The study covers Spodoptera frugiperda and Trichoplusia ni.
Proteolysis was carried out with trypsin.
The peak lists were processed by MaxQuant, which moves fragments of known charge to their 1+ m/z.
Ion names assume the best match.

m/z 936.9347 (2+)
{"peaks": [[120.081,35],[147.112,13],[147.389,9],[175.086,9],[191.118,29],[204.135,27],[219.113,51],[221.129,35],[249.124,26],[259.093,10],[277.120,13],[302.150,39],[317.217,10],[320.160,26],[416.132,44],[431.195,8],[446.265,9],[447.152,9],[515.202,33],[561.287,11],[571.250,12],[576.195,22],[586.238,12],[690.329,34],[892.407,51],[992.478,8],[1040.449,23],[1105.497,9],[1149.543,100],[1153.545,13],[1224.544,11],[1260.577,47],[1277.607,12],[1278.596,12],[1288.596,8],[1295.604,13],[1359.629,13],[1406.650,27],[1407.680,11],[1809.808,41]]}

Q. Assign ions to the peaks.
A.
147.112	y_1
204.135	y_2
317.217	y_3
446.265	y_4
561.287	y_5
690.329	y_6
892.407	y_7
1149.543	y_10
1277.607	y_11
1406.650	y_12
219.113	b_2
320.160	b_3
1260.577	y_11-NH3
302.150	b_3-H2O
191.118	a_2
221.129	TF-CO internal
249.124	TF internal
277.120	FE internal
431.195	VW(+15.99)E internal
447.152	W(+15.99)ED internal
576.195	W(+15.99)EDE internal
120.081	immonium F

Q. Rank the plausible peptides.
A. FATFEQGTVW(+15.99)EDELGK (confidence 90%)

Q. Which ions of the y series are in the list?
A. y1, y2, y3, y4, y5, y6, y7, y10, y11 and y12.

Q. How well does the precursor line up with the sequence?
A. m/z (calc) = 936.9362; error = -1.6 ppm.

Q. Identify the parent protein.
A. ATP-citrate synthase (LOC113505697, A0A7E5WTZ2, Trichoplusia ni), residues 30 to 45.

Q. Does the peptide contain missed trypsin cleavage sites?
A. Zero missed sites.